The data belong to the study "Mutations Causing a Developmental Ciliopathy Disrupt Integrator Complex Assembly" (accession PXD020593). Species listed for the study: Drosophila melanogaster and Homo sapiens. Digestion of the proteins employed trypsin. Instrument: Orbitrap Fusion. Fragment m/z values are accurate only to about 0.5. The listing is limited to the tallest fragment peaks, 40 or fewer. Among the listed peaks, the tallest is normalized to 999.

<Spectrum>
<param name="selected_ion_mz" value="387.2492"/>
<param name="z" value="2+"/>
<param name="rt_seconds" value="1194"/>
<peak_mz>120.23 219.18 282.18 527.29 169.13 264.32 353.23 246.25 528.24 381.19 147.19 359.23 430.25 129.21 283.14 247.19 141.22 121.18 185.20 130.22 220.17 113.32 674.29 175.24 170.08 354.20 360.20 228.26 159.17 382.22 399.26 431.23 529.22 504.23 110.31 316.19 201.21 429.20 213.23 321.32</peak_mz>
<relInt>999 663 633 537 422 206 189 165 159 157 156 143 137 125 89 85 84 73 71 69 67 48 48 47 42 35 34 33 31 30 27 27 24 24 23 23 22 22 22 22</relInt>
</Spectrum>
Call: VFPALVK
How sure: 99%
Molecular formula: C39H64N8O8
Calculated monoisotopic mass: 772.4847 Da
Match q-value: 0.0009
Observed mass: 772.484 Da
Residues the ladder does not order: none
Marked peaks: 120.23 (immonium F), 129.21 (y1-H2O), 147.19 (y1), 219.18 (a2), 228.26 (y2-H2O), 246.25 (y2), 264.32 (y5++), 316.19 (a3), 359.23 (y3), 360.20 (y3 isotope), 430.25 (y4), 431.23 (y4 isotope), 527.29 (y5), 674.29 (y6)